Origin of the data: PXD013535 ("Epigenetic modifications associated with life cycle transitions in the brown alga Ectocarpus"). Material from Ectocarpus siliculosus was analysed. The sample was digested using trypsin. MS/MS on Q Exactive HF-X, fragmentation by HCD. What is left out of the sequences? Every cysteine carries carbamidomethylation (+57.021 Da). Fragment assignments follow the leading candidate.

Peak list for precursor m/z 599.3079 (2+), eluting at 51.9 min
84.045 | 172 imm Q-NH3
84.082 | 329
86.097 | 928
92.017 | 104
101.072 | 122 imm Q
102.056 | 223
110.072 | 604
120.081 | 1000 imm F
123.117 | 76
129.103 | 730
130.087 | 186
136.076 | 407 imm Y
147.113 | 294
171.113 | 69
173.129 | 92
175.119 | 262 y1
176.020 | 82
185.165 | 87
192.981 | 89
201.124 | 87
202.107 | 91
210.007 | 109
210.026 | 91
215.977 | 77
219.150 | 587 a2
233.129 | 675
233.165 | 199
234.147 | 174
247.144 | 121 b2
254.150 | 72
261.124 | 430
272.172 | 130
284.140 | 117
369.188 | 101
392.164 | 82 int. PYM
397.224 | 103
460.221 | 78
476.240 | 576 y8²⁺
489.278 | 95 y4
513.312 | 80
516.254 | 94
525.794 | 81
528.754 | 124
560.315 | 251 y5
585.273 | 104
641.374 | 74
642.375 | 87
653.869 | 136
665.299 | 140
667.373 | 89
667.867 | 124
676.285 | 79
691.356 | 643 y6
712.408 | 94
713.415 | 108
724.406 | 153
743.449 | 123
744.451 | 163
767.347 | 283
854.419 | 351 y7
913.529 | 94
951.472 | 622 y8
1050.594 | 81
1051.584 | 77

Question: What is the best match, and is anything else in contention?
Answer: FVPYMAQSVR
Est. probability: 99%
Apparently also in the isolation window: RLTAAQAVTHPWLLSK/3 at m/z 598.01, with 147.113 (y1), 234.147 (y2), 513.312 (b5), 641.374 (b6), 712.408 (b7), 743.449 (y6)